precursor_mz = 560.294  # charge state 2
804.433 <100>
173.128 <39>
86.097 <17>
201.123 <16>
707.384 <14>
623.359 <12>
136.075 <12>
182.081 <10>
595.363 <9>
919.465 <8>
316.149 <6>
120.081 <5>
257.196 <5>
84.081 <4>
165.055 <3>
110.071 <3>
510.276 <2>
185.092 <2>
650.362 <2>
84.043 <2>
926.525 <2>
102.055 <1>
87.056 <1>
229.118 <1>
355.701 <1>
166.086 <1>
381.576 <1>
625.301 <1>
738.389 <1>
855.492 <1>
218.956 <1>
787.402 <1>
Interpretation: SLDPGQRALY
P(correct): 0.99
PTMs: none; Molecular formula: C49H78N14O16; Calculated monoisotopic mass: 1118.5720 Da; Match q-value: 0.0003; From protein: Zinc finger protein 610 (ZNF610, Q8N9Z0); Protein's organism: Homo sapiens; Observed mass: 1118.573 Da
Peak identities: 84.043: Q-NH3 immonium, 86.097: L/I immonium, 136.075: Y immonium, 173.128: a(2), 182.081: y(1), 201.123: b(2), 229.118: LD internal, 316.149: b(3), 510.276: PGQRA internal, 623.359: PGQRAL internal, 650.362: y(5), 707.384: y(6), 787.402: y(7)-NH3, 804.433: y(7), 919.465: y(8)

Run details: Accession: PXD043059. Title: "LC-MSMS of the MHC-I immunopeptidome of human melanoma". The sample was prepared from Homo sapiens. Sample conditions: extract: MHC class I immunoprecipitated peptides. No protease was used to prepare these peptides. Run on orbitrap.